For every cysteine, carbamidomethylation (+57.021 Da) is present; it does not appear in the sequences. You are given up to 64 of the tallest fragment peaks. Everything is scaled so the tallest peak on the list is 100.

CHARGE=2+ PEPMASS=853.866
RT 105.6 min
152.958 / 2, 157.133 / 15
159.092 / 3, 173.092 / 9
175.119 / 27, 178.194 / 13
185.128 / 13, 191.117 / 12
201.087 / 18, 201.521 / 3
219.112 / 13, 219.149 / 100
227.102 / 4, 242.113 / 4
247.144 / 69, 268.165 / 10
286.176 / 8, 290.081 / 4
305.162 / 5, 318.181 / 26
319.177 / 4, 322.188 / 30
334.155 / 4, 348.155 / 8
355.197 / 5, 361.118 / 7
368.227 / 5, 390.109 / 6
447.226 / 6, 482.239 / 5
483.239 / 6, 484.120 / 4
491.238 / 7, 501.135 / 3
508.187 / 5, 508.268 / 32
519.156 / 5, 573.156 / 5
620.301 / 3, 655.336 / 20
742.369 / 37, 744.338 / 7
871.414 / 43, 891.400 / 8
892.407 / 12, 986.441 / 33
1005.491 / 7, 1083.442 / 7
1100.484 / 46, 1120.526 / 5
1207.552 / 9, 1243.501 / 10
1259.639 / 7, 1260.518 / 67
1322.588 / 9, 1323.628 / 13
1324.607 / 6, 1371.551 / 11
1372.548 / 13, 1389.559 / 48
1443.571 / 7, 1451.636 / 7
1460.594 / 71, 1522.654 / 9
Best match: VFAECNDESFWFR - near certain
Calculated monoisotopic mass: 1705.7195 Da; Share of listed intensity explained: 78%; Bonds covered: 11 of 12; Source protein: OCIA domain-containing protein 1 (OCIAD1, Q9NX40); Order not shown by the fragments: V1-F2
Fragment matches: 159.092 immonium W, 173.092 internal-AE-28, 175.119 y1, 191.117 internal-FA-28, 201.087 internal-AE, 219.112 internal-FA, 219.149 a2, 247.144 b2, 290.081 internal-EC, 305.162 y2-17, 318.181 b3, 322.188 y2, 334.155 internal-FW, 348.155 internal-FAE, 361.118 internal-AEC, 390.109 internal-CND, 447.226 b4, 491.238 y3-17, 508.187 internal-FAEC, 508.268 y3, 655.336 y4, 742.369 y5, 871.414 y6, 986.441 y7, 1100.484 y8, 1243.501 y9-17, 1260.518 y9, 1371.551 y10-18, 1372.548 y10-18 iso1, 1389.559 y10, 1443.571 y11-17, 1460.594 y11

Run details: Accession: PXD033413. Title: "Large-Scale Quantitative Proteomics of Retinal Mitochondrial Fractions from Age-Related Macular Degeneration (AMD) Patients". Sample source (organism): Homo sapiens. Experimental condition: material: retinal pigment epithelium, organelle-enriched fraction; clinical group: no AMD (Minnesota Grading System stage 1). Proteins were digested with trypsin. Recorded on Orbitrap Fusion Lumos.